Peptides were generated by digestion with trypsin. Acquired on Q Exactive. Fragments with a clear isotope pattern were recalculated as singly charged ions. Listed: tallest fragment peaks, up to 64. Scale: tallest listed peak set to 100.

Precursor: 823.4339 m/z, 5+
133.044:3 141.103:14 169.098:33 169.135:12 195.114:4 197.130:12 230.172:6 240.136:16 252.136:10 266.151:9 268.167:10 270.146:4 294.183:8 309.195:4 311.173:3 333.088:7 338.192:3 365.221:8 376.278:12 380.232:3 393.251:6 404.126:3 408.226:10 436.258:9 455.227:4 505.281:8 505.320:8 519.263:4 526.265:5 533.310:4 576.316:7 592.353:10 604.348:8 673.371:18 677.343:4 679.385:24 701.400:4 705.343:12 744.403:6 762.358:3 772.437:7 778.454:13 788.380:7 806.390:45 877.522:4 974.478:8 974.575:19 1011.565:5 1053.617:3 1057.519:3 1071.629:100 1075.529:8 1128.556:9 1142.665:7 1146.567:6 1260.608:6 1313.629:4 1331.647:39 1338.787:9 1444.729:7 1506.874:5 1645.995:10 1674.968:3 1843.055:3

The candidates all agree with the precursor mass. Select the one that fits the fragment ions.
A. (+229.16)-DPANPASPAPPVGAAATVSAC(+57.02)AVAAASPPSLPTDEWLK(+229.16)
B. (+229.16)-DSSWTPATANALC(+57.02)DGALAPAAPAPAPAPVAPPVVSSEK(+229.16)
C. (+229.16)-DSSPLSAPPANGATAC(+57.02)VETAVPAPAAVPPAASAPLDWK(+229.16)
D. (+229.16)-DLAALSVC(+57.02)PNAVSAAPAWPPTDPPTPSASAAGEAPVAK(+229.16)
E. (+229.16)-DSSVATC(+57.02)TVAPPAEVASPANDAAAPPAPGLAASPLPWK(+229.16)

Answer: B
Matching b and y ions: 1 for A, 22 for B, 2 for C, 1 for D and 2 for E.

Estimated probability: 99%
Annotated peaks:
ion	m/z
C(cam) immonium	133.04
internal PA-CO	141.10
internal PA	169.10
internal PV-CO	169.14
internal PP	195.11
internal PV	197.13
intact tag	230.17
internal APA	240.14
internal TPA-H2O	252.14
internal PAP	266.15
internal APV	268.17
internal TPA	270.15
internal PPV	294.18
internal APAA	311.17
internal C(+57.02)DG	333.09
internal PAPV	365.22
y1+	376.28
internal PPVV	393.25
internal C(+57.02)DGA	404.13
internal PAAPA	408.23
internal PAPVA	436.26
internal PATAN	455.23
internal PAAPAP	505.28
y2+	505.32
b3+	519.26
internal PATANA	526.27
internal PAPAPV	533.31
y3+	592.35
a4+	677.34
y4+	679.39
b4+	705.34
y5+	778.45
b5-H2O+	788.38
b5+	806.39
y6+	877.52
b7+	974.48
y7+	974.58
y8-H2O+	1053.62
b8-H2O+	1057.52
y8+	1071.63
b8+	1075.53
b9-H2O+	1128.56
y9+	1142.67
b9+	1146.57
b10+	1260.61
b11-H2O+	1313.63
b11+	1331.65
y11+	1338.79
b12+	1444.73
y13+	1506.87
y15+	1674.97
y17+	1843.06